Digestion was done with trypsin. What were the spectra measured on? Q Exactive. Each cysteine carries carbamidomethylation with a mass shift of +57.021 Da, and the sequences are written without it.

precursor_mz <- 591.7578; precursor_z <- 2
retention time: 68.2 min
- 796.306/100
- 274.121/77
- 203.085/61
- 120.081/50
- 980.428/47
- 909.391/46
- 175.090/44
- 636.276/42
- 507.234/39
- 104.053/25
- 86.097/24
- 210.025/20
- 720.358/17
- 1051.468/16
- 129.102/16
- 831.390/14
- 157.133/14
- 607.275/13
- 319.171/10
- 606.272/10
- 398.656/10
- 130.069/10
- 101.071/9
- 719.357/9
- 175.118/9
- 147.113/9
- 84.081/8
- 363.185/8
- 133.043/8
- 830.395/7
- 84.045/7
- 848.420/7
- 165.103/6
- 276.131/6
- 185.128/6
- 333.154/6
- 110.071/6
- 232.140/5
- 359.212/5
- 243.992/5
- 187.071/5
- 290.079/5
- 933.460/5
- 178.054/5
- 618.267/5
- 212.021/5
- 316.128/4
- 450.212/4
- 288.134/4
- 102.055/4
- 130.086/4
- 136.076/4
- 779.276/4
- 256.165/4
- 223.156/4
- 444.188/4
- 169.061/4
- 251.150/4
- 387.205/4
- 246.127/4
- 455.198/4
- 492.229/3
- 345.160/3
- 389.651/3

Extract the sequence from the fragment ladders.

Precursor m/z 591.7578 at 2+ works out to 1181.501 Da neutral mass.

y series, C-terminal residue first, counted from water plus a proton (19.018):
y1 175.118: +156.100 = R
y2 232.140: +57.022 = G
y3 319.171: +87.031 = S
y4 450.212: +131.041 = M
y5 507.234: +57.022 = G
y6 636.276: +129.042 = E
y7 796.306: +160.030 = C(+57.02)
y8 909.391: +113.085 = L/I
y9 980.428: +71.037 = A
y10 1051.468: +71.040 = A
Taking the last y ion from MH+ leaves 131.04 = M

Beginning at a proton (1.007), read the b ions from the N-terminus:
b2 203.085: +202.078 = a gap that may be A + M, or D + S, or T + T (this step gives no order)
b3 274.121: +71.036 = A
b4 387.205: +113.084 = L/I

We match the spectrum to MAALCEGMSGR, calculated mass 1181.499 Da. The steps do not tell L from I, so the letters chosen there are not shown by the ladders.

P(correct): 99%
What each peak is:
84.045 → imm(E-H2O)
86.097 → imm(L/I)
102.055 → imm(E)
104.053 → imm(M)
133.043 → imm(C(cam))
157.133 → int. AL-CO
175.090 → a2
175.118 → y1
185.128 → int. AL
203.085 → b2
232.140 → y2
246.127 → a3
256.165 → int. AAL
274.121 → b3
290.079 → int. CE
319.171 → y3
345.160 → int. ALC
359.212 → a4
387.205 → b4
389.651 → y7-H2O²⁺
398.656 → y7²⁺
450.212 → y4
455.198 → y8²⁺
507.234 → y5
618.267 → y6-H2O
636.276 → y6
779.276 → y7-NH3
796.306 → y7
909.391 → y8
980.428 → y9
1051.468 → y10
Further peaks fit a co-eluting peptide: EGFQLNESEK/2 at m/z 590.78, with y1 147.113, b2 187.071, y3 363.185, y4 492.229, y5 606.272, y6 719.357